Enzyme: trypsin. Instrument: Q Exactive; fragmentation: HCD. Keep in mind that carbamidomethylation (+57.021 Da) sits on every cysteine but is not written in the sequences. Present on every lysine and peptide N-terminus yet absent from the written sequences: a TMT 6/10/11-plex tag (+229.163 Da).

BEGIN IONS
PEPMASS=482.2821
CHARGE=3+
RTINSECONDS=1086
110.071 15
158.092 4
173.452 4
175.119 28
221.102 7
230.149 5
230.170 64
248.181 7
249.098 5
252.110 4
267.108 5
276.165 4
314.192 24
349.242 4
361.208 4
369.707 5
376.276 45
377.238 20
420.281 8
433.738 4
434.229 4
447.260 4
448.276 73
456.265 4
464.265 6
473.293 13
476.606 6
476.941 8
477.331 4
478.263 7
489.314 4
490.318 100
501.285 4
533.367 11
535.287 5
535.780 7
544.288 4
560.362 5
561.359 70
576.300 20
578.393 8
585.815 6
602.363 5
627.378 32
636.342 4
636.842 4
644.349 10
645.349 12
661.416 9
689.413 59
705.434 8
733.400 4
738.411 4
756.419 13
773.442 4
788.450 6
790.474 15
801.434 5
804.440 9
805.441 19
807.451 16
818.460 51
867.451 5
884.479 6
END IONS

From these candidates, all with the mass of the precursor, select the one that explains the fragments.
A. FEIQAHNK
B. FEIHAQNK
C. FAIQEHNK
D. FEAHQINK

C
Compare the matched b and y ions: 8 for A, 7 for B, 13 for C and 5 for D.

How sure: 0.99
Fragment assignments: 110.071 [H immonium], 230.170 [intact tag], 249.098 [internal EH-H2O], 252.110 [internal HN], 267.108 [internal EH], 314.192 [y(3)(2+)], 349.242 [a(1)], 369.707 [y(4)-H2O(2+)], 376.276 [y(1)], 377.238 [b(1)], 420.281 [a(2)], 433.738 [y(5)-H2O(2+)], 434.229 [y(5)-NH3(2+)], 448.276 [b(2)], 473.293 [y(2)-NH3], 476.606 [precursor-NH3(3+)], 476.941 [precursor-NH3(3+) isotope], 478.263 [b(6)(2+)], 490.318 [y(2)], 533.367 [a(3)], 535.287 [b(7)(2+)], 561.359 [b(3)], 627.378 [y(3)], 689.413 [b(4)], 738.411 [y(4)-H2O], 756.419 [y(4)], 801.434 [b(5)-NH3], 818.460 [b(5)], 867.451 [y(5)-NH3], 884.479 [y(5)]